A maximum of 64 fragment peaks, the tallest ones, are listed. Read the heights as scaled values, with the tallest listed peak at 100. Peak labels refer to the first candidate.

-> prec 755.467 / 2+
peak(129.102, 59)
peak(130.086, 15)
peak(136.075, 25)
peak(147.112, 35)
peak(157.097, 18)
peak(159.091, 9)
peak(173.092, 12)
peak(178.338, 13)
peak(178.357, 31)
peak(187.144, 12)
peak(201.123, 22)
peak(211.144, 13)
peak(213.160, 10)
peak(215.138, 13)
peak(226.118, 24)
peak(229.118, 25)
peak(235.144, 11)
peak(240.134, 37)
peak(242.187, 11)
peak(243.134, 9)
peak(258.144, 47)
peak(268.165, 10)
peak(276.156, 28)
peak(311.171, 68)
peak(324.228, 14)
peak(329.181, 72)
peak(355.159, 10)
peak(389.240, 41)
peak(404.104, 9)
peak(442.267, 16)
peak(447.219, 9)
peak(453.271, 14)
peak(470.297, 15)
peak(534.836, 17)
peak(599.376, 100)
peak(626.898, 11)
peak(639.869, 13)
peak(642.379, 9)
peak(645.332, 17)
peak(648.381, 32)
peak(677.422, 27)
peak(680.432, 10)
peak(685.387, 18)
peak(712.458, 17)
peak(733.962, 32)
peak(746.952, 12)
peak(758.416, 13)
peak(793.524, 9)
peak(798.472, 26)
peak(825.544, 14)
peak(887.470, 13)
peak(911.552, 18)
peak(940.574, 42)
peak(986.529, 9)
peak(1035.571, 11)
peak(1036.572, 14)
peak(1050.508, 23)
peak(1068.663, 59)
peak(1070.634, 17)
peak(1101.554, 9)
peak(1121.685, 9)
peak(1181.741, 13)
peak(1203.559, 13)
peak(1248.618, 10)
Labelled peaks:
147.112 y1+
276.156 y2+
389.240 y3+
599.376 y5+
712.458 y6+
825.544 y7+
940.574 y8+
1068.663 y9+
534.836 y9++
1181.741 y10+
626.898 y11++
677.422 y12++
157.097 b1+
258.144 b2+
329.181 b3+
442.267 b4+
685.387 b6+
798.472 b7+
911.552 b8+
1121.685 b10+
130.086 y1-NH3+
240.134 b2-H2O+
311.171 b3-H2O+
129.102 a1+
746.952 p-NH3++
173.092 int(TA)
201.123 int(DI-CO)
211.144 int(IP)
215.138 int(LE-CO)
229.118 int(DI)
242.187 int(IK)
243.134 int(LE)
324.228 int(IIP)
453.271 int(PILE)
470.297 int(IKDI)
Ranking:
1) [Carbamyl]-ITAIKDIIPILEK, probability 90%
Mods: carbamylation on the N-terminus | Calculated mass: 1508.9178 Da | Neutral mass: 1508.919 Da | Residues whose order the peaks leave open: P9-I10

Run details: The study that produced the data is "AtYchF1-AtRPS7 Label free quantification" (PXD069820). The sample was prepared from Arabidopsis thaliana. Sample conditions: material: whole seedlings; time: 11 days old. The protease used was trypsin. The instrument in this experiment was Orbitrap Fusion Lumos; ions were fragmented by HCD.